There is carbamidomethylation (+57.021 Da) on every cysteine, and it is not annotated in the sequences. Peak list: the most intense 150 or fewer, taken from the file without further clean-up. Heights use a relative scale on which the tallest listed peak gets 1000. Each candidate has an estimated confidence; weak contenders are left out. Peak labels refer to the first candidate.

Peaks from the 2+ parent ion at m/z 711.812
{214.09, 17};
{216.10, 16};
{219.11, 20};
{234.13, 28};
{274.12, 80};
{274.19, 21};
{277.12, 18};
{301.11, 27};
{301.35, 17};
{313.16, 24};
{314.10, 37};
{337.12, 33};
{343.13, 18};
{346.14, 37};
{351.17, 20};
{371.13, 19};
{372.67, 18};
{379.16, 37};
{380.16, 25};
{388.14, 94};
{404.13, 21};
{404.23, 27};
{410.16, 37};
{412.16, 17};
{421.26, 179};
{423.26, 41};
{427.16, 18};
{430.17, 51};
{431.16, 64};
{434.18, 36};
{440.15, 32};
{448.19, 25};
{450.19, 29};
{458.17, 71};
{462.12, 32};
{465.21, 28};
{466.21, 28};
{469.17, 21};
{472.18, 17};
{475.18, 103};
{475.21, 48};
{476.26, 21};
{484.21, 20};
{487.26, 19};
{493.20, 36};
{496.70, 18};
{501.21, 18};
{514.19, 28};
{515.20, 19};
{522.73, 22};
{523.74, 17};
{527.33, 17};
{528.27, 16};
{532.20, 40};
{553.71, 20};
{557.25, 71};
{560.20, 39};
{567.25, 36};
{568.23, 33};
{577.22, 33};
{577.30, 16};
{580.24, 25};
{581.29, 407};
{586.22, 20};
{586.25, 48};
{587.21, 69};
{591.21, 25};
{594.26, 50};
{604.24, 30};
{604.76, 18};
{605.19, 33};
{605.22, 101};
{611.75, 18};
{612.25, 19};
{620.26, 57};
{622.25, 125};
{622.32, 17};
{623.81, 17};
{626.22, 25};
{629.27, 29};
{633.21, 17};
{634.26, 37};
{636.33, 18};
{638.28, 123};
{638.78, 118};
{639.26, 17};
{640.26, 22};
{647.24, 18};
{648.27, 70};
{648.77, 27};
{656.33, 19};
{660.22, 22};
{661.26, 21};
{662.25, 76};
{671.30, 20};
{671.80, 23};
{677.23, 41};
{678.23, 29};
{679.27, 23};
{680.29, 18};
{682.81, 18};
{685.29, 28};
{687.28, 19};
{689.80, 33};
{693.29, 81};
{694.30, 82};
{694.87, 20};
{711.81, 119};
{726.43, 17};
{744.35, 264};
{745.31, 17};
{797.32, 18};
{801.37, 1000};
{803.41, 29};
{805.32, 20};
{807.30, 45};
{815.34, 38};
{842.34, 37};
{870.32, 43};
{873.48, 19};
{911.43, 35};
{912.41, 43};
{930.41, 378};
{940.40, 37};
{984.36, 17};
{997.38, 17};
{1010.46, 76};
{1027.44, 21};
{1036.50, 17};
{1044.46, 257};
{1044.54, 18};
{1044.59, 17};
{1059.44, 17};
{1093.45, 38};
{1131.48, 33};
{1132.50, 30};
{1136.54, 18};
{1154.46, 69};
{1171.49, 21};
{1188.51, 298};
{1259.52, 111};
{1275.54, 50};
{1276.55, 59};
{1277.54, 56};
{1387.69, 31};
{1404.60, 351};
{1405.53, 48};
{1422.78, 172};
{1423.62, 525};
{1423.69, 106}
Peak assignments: 274.19 y2+, 421.26 y3+, 581.29 y4+, 744.35 y5+, 801.37 y6+, 930.41 y7+, 1044.46 y8+, 522.73 y8++, 1131.48 y9+, 1188.51 y10+, 1275.54 y11+, 638.28 y11++, 379.16 b4+, 493.20 b5+, 622.25 b6+, 679.27 b7+, 842.34 b8+, 404.23 y3-NH3+, 912.41 y7-H2O+, 1027.44 y8-NH3+, 557.25 y9-H2O++, 1171.49 y10-NH3+, 586.25 y10-NH3++, 629.27 y11-H2O++, 274.12 b3-H2O+, 604.24 b6-H2O+, 605.22 b6-NH3+, 661.26 b7-H2O+, 662.25 b7-NH3+, 984.36 b9-H2O+, 351.17 a4+, 465.21 a5+, 594.26 a6+, 711.81 prec++, 346.14 int(SGSN), 638.78 y11++ isotope, 1276.55 y11+ isotope, 1277.54 y11+ 2nd isotope
Candidate peptides:
  FSGSNEGYCFVR (prob. 0.99)
Modified residues: only the fixed ones
Calculated monoisotopic mass: 1421.6034 Da
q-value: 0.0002

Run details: Proteins were subjected to digestion with trypsin. Measured on timsTOF Pro.